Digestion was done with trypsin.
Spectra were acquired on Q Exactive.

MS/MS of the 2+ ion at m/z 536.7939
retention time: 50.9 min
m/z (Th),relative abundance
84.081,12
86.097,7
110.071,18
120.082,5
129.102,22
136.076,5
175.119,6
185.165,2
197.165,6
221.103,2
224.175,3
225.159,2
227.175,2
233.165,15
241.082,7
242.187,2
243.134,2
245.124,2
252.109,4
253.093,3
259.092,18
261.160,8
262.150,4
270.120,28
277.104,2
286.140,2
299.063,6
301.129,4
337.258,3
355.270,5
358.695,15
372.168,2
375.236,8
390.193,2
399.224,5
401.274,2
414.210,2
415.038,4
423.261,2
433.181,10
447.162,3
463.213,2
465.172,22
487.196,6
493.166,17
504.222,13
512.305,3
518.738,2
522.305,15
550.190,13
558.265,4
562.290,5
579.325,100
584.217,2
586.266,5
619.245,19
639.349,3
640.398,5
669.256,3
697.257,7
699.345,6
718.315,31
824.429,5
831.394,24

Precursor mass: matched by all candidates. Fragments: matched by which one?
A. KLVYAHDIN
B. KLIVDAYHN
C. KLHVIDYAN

Best fit: B

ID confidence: near certain, 99%
Ion assignments: 84.081 immonium K-17; 86.097 immonium L/I; 110.071 immonium H; 136.076 immonium Y; 224.175 b2-18; 225.159 b2-17; 242.187 b2; 252.109 y2-18; 253.093 y2-17; 270.120 y2; 286.140 int VDA; 337.258 b3-18; 355.270 b3; 372.168 int AYH; 399.224 int IVDA; 433.181 y3; 487.196 y4-17; 504.222 y4; 619.245 y5; 640.398 b6; 718.315 y6; 831.394 y7